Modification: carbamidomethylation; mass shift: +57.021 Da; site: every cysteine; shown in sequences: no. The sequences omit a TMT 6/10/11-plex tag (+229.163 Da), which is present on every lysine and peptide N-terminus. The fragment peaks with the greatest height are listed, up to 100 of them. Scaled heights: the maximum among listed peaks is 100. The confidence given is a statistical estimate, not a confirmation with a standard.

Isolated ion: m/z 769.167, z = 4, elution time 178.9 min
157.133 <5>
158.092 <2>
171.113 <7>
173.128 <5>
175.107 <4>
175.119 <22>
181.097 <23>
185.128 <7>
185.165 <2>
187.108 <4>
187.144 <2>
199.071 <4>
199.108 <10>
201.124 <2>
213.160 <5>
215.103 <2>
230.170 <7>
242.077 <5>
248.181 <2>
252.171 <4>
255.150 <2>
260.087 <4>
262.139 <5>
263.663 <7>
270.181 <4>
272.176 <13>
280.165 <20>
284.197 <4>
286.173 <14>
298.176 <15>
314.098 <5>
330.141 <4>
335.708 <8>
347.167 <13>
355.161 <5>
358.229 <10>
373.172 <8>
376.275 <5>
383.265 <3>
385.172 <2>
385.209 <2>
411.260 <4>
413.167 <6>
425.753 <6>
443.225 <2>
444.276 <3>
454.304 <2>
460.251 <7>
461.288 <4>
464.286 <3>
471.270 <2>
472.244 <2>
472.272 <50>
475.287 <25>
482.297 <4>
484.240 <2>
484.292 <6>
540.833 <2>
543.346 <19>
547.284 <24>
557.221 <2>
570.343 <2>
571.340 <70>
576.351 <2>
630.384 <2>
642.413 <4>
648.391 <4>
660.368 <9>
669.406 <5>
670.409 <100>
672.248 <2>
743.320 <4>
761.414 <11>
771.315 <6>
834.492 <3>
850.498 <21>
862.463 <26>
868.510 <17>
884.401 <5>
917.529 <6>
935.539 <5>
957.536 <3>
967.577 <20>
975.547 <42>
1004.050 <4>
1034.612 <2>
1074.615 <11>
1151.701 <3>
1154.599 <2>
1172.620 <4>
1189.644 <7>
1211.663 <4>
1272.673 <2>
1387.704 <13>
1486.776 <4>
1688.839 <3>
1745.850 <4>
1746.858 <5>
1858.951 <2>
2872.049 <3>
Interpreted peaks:
157.133	int. LA-28
158.092	y1-17
171.113	int. LG
173.128	int. TV-28
175.119	y1
181.097	int. PT-18
185.128	int. LA
185.165	int. VL-28
187.108	int. DV-28
199.108	int. PT
201.124	int. TV
213.160	int. VL
215.103	int. DV
230.170	tag ion
242.077	int. GSD-18
260.087	int. GSD
280.165	int. VPT-18
284.197	int. VLA
298.176	int. VPT
330.141	y3-17
347.167	y3
358.229	b1
373.172	int. LGSD
411.260	int. PTVL
443.225	y4-17
444.276	a2
460.251	y4
472.272	b2
482.297	int. PTVLA
543.346	a3
547.284	y5
571.340	b3
642.413	a4
660.368	y6
670.409	b4
761.414	y7
850.498	b6-18
862.463	y8
868.510	b6
957.536	y9-18
967.577	b7
975.547	y9
1074.615	y10
1151.701	b9
1172.620	y11-17
1189.644	y11
1272.673	y12-64
1387.704	y13-64
1486.776	y14-64
1688.839	y16-64
1745.850	y17-64
1746.858	y17-64 iso1
1858.951	y18-64
First choice: QNVVPTVLALGSDVDM(+15.99)DVLTTLSLGDR
Conf.: 0.90
Next best: none
Explained intensity: 76% | Backbone bonds with an ion: 17 of 26 | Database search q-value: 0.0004 | Protein: Collagen alpha-2(VI) chain (COL6A2, P12110) | Precursor neutral mass: 3072.639 Da

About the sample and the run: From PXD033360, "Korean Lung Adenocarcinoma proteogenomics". Organism(s): Homo sapiens. Sample conditions: material: lung tissue; clinical group: never-smoker lung adenocarcinoma without EGFR or ALK alteration; extract: tryptic peptides, high-pH reversed-phase fraction, global proteome; fraction: 5. The proteins were cleaved with trypsin. Spectra were acquired by HCD fragmentation; the instrument was Q Exactive.